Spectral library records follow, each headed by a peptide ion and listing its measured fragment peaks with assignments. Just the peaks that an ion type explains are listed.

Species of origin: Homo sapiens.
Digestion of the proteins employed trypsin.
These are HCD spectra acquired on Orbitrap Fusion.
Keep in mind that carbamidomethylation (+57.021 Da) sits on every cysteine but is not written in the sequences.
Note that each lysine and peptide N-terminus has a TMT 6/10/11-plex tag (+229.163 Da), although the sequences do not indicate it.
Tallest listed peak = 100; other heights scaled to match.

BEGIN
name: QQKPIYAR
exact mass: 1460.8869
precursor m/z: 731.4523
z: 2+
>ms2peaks
112.087; 2% (imm. R-17) | 175.119; 23% (y1) | 230.170; 26% (intact tag) | 246.155; 2% (y2) | 330.233; 5% (a1) | 358.228; 13% (b1) | 409.219; 5% (y3) | 458.293; 2% (a2)
486.288; 7% (b2) | 527.344; 9% (b5^2+) | 552.839; 4% (y7^2+) | 608.876; 12% (b6^2+) | 619.355; 14% (y5) | 644.396; 11% (b7^2+) | 722.441; 12% (parent-18^2+) | 722.939; 100% (parent-17^2+)
815.553; 4% (a3) | 843.547; 14% (b3) | 959.593; 2% (y6-17) | 976.613; 8% (y6) | 1025.688; 3% (a5) | 1053.682; 5% (b5) | 1087.646; 3% (y7-17) | 1104.674; 12% (y7)
1216.745; 10% (b6)
END
Certainty: 99%

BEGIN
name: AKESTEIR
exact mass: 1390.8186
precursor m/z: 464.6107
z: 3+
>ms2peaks
102.055; 11% (imm. E) | 112.087; 5% (imm. R-17) | 158.092; 9% (y1-17) | 175.119; 47% (y1) | 230.170; 24% (intact tag) | 271.177; 4% (y2-17) | 288.203; 67% (y2) | 394.258; 7% (b3^2+)
437.774; 7% (b4^2+) | 458.611; 6% (parent-18^3+) | 479.292; 5% (b5-18^2+) | 488.298; 19% (b5^2+) | 543.815; 4% (b6-18^2+) | 546.317; 6% (y7^2+) | 552.819; 100% (b6^2+) | 605.327; 7% (y5)
609.358; 10% (b7^2+)
END
Certainty: 90%

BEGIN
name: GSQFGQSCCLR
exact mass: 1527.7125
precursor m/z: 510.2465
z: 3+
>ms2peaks
101.071; 5% (imm. Q) | 120.081; 62% (imm. F) | 133.043; 4% (imm. C(cam)) | 175.119; 12% (y1) | 186.087; 5% (internal GQ) | 205.097; 2% (internal FG) | 230.170; 8% (intact tag) | 248.070; 2% (internal SC)
287.191; 2% (b1) | 288.203; 6% (y2) | 304.636; 3% (y4^2+) | 346.228; 2% (a2) | 374.223; 13% (b2) | 403.176; 4% (y6-18^2+) | 408.100; 2% (internal SCC) | 431.207; 3% (y3-17)
448.234; 14% (y3) | 474.287; 15% (a3) | 484.271; 3% (b3-18) | 502.282; 100% (b3) | 591.240; 3% (y4-17) | 608.265; 19% (y4) | 621.355; 9% (a4) | 632.325; 4% (b4-17)
649.351; 17% (b4) | 677.287; 2% (y5-18) | 678.273; 3% (y5-17) | 689.347; 3% (b5-17) | 695.297; 55% (y5) | 706.373; 20% (b5) | 805.346; 3% (y6-18) | 806.330; 8% (y6-17)
806.435; 2% (a6) | 823.356; 16% (y6) | 834.430; 4% (b6) | 862.362; 3% (y7-18) | 863.351; 17% (y7-17) | 880.377; 23% (y7) | 1027.445; 2% (y8)
END
Certainty: 99%

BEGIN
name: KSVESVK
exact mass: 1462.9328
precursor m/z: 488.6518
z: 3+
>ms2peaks
230.170; 100% (intact tag) | 294.217; 19% (b1^2+) | 337.734; 29% (b2^2+) | 376.275; 54% (y1) | 387.268; 29% (b3^2+) | 451.789; 58% (b4^2+) | 475.344; 18% (y2) | 482.649; 31% (parent-18^3+)
495.304; 47% (b5^2+) | 544.840; 20% (b6^2+) | 562.377; 53% (y3) | 587.429; 5% (b1) | 673.407; 6% (y4-18) | 691.420; 53% (y4) | 790.485; 17% (y5) | 877.521; 34% (y6)
902.572; 12% (b4) | 989.602; 10% (b5) | 1088.665; 6% (b6)
END
Certainty: 99%

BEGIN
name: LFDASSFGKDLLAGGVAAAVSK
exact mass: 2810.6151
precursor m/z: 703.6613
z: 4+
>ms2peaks
120.081; 15% (imm. F) | 143.081; 7% (internal AA) | 214.118; 8% (internal GGV) | 230.170; 21% (intact tag) | 376.276; 71% (y1) | 463.308; 100% (y2) | 562.376; 51% (y3) | 605.350; 12% (b3)
633.414; 39% (y4) | 676.385; 9% (b4) | 763.420; 12% (b5) | 763.918; 28% (b10^2+) | 775.488; 17% (y6) | 820.460; 32% (b11^2+) | 832.440; 9% (b6-18) | 877.002; 32% (b12^2+)
912.521; 22% (b13^2+) | 941.030; 16% (b14^2+) | 969.540; 98% (b15^2+) | 1019.076; 26% (b16^2+) | 1054.595; 19% (b17^2+) | 1090.110; 9% (b18^2+) | 1125.629; 7% (b19^2+) | 1126.133; 12% (b19^2+ iso1)
END
Certainty: 99%

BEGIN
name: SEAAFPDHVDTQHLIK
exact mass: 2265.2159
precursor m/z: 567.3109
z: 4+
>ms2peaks
110.071; 100% (imm. H) | 120.081; 63% (imm. F) | 230.170; 51% (intact tag) | 370.255; 12% (y4^2+) | 376.276; 80% (y1) | 440.592; 9% (y9^3+) | 489.360; 98% (y2) | 511.285; 10% (y11^3+)
517.284; 27% (b3) | 542.767; 24% (b8^2+) | 560.327; 12% (a4) | 588.319; 91% (b4) | 591.856; 12% (y8^2+) | 592.301; 12% (b9^2+) | 602.444; 50% (y3) | 649.815; 17% (b10^2+)
660.387; 19% (y9^2+) | 691.332; 16% (b11-18^2+) | 700.340; 9% (b11^2+) | 707.393; 15% (a5) | 717.898; 10% (y10^2+) | 735.389; 51% (b5) | 739.503; 12% (y4) | 755.361; 14% (b12-18^2+)
757.424; 12% (y11-18^2+) | 764.367; 28% (b12^2+) | 766.426; 28% (y11^2+) | 947.469; 18% (b7)
END
Certainty: 99%